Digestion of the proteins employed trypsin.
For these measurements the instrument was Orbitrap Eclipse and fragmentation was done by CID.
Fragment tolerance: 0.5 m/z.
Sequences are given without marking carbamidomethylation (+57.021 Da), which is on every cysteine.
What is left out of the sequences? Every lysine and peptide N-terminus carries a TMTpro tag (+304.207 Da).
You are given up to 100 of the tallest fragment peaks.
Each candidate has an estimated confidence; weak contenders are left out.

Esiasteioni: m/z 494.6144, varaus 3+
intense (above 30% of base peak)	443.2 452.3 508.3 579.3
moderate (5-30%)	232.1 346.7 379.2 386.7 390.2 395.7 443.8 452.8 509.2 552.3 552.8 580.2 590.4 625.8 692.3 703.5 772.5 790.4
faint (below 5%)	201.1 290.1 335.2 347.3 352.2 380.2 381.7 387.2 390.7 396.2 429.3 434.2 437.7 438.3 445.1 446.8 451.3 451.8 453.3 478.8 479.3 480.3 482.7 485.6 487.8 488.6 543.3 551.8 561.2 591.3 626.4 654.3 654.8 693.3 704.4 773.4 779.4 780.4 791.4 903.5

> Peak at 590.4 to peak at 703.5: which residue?
gap=113.1; residue=leucine or isoleucine (L/I); residue mass=113.1

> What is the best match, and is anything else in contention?
VADLSLAEFGR
Chance of being right: 99%
Competing matches: none

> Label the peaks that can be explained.
232.1: y2
346.7: y6^2
379.2: y3
380.2: y3 iso1
386.7: b5-H2O^2
390.2: y7^2
395.7: b5^2
443.2: b6-H2O^2
452.3: b6^2
478.8: b7-H2O^2
488.6: p-H2O^3
508.3: y4
509.2: y4 iso1
552.3: b8^2
579.3: y5
580.2: y5 iso1
590.4: b3
591.3: b3 iso1
625.8: b9^2
692.3: y6
693.3: y6 iso1
703.5: b4
704.4: b4 iso1
772.5: b5-H2O
773.4: b5-H2O iso1
779.4: y7
780.4: y7 iso1
790.4: b5
791.4: b5 iso1
903.5: b6

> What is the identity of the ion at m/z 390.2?
Ion: y7^2. m/z: 390.2. Corresponds to the last 7 residues (SLAEFGR), charge 2+.